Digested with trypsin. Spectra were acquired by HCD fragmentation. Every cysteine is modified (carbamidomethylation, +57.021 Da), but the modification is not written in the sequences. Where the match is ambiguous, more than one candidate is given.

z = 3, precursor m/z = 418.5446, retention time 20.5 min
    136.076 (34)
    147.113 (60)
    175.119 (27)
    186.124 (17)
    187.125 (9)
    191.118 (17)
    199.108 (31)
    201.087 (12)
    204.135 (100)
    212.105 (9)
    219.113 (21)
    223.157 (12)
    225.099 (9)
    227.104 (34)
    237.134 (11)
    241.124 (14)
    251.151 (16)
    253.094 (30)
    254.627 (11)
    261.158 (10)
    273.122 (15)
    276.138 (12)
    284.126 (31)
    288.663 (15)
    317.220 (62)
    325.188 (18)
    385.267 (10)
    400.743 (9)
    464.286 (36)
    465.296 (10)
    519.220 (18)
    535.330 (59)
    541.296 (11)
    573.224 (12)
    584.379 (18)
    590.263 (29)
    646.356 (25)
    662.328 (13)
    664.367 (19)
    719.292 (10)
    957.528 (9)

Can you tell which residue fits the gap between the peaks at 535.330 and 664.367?
Difference 129.037, in line with glutamate (E) (residue mass 129.043).

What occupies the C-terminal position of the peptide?
Lysine, K.

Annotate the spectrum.
y1 +K 147.11; y2 +G 204.14; y3 +L 317.22; y4 +F 464.29; y5 +A 535.33; y6 +E 664.37; b2 +M(+15.99)K 276.14; b4 +EN 519.22; b5 +A 590.26; y2-18 186.12; y6-18 646.36; int. AF-28 191.12; int. AE 201.09; int. AF 219.11

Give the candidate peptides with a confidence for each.
1) M(+15.99)KENAEAFLGK (high)